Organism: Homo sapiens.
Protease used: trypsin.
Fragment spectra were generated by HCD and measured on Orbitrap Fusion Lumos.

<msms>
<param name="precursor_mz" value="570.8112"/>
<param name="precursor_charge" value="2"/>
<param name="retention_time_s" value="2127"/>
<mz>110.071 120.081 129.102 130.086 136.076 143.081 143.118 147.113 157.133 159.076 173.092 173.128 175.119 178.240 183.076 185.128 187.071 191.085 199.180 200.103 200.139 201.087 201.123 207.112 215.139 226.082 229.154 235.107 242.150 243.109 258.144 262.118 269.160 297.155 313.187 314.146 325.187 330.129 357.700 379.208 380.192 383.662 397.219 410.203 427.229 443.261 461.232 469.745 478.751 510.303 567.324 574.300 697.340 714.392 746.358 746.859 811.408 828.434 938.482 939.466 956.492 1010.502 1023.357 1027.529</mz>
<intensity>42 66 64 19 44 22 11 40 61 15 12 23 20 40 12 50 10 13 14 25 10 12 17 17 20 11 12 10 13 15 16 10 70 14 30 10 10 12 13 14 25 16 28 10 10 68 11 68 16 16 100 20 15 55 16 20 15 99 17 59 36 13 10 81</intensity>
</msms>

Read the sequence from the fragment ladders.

The precursor ion (m/z 570.8112, charge 2+) has a neutral mass of 1139.608 Da.

y ladder from the C-terminus, baseline water + proton = 19.018:
y2 269.160: +250.142 = possibly H + L/I (order not shown)
y3 397.219: +128.059 = Q
y4 510.303: +113.084 = L/I
y5 567.324: +57.021 = G
y6 714.392: +147.068 = F
y7 828.434: +114.042 = N
y8 956.492: +128.058 = Q
y9 1027.529: +71.037 = A
Going from the last y ion to the whole peptide (MH+): 113.09 = L/I

b series | from N-terminus | start H+ (1.007):
b2 185.128: +184.121 = possibly A + L/I (order not shown)
b3 313.187: +128.059 = Q
b4 427.229: +114.042 = N
b5 574.300: +147.071 = F

Together the steps give LAQNFGLQ[250.142], with each open stretch written as its mass. L = Leu or Ile.

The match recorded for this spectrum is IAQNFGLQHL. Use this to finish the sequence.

Gap 250.142 -> HL (250.143)
Its calculated mass is 1139.609 Da, and the precursor gives 1139.608.

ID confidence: 0.99
Matched peaks:
  110.071 immonium H
  120.081 immonium F
  157.133 a2
  185.128 b2
  200.103 int. AQ
  242.150 int. LQ
  243.109 int. QN
  262.118 int. NF
  269.160 y2
  313.187 b3
  314.146 int. AQN
  357.700 y6²⁺
  379.208 y3-H2O
  380.192 y3-NH3
  397.219 y3
  410.203 b4-NH3
  427.229 b4
  478.751 y8²⁺
  510.303 y4
  567.324 y5
  574.300 b5
  714.392 y6
  811.408 y7-NH3
  828.434 y7
  939.466 y8-NH3
  956.492 y8
  1010.502 y9-NH3
  1027.529 y9